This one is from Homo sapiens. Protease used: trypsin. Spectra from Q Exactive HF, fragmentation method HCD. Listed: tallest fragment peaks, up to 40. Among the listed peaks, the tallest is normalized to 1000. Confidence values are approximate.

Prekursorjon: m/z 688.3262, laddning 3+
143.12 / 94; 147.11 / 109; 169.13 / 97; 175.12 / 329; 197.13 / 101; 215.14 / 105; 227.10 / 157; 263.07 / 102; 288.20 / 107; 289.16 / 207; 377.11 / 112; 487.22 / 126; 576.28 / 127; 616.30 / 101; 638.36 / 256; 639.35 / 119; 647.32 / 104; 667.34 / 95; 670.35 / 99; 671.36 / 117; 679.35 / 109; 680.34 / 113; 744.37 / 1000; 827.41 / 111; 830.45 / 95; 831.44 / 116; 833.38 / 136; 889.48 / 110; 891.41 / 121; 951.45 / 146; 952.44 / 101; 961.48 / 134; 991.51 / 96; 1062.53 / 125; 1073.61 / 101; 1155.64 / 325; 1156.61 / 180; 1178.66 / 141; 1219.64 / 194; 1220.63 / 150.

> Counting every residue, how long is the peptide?
A total of 18 residues.

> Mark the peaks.
175.12 y1 | 263.07 b2 | 289.16 y2 | 377.11 b3 | 487.22 y4-H2O | 576.28 y5 | 647.32 y6 | 744.37 y7 | 827.41 y8-CH4SO | 833.38 b7 | 891.41 y8

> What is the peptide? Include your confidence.
DM[Oxidation]NLTLEPEIM[Oxidation]PAATDNR
Probability correct: 99%

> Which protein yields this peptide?
Aminoacylase-1 (ACY1, Q03154), residues 333 to 350.

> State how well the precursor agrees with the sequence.
Compared with the calculated m/z (688.3188), the error amounts to +10.7 ppm.